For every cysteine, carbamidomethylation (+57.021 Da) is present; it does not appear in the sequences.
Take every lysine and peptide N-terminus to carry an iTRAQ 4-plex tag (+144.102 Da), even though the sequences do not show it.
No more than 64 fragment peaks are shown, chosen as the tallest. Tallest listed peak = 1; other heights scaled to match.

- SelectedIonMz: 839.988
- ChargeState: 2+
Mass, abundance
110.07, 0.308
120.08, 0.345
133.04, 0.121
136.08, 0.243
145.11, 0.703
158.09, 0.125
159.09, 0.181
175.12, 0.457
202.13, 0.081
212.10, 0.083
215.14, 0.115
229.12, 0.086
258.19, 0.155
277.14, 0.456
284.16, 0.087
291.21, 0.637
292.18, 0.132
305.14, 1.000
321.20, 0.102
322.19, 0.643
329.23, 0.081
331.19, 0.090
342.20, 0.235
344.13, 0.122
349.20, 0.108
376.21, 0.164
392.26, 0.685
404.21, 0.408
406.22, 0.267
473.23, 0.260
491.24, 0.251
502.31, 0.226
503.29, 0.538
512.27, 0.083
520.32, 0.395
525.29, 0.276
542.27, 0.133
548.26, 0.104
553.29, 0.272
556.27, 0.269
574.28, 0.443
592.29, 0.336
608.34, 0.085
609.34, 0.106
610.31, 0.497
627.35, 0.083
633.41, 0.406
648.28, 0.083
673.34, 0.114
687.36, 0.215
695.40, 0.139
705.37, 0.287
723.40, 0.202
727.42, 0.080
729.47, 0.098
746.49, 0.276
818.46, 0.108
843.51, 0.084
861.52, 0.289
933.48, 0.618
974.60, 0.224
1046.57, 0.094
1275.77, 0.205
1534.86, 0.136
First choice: CVSTLLDLIQTK
P(correct): 0.99
Mods: only the fixed ones
Elemental formula: C68[13C]6H131N17[15N]2O22S
Calculated mass: 1677.9579 Da
Backbone bonds with an ion: 11 of 11
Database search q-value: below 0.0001
Matched peaks: {"291.21": "y1 +K", "392.26": "y2 +T", "520.32": "y3 +Q", "633.41": "y4 +I", "746.49": "y5 +L", "861.52": "y6 +D", "974.60": "y7 +L", "1275.77": "y10 +STL", "305.14": "b1 +C", "404.21": "b2 +V", "491.24": "b3 +S", "592.29": "b4 +T", "705.37": "b5 +L", "818.46": "b6 +L", "933.48": "b7 +D", "1046.57": "b8 +L", "502.31": "y3-H2O", "503.29": "y3-NH3", "729.47": "y5-NH3", "843.51": "y6-H2O", "473.23": "b3-H2O", "574.28": "b4-H2O", "687.36": "b5-H2O", "277.14": "a1", "376.21": "a2", "215.14": "int. TL", "229.12": "int. LD", "342.20": "int. LLD", "133.04": "immonium C(cam)", "145.11": "tag ion"}

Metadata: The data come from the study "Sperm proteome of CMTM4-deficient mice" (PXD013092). Biological source: Mus musculus. Experimental condition: material: sperm; itraq mix: Cmtm4 knockout and wild type. For digestion, trypsin was used. Instrument for these spectra: Q Exactive.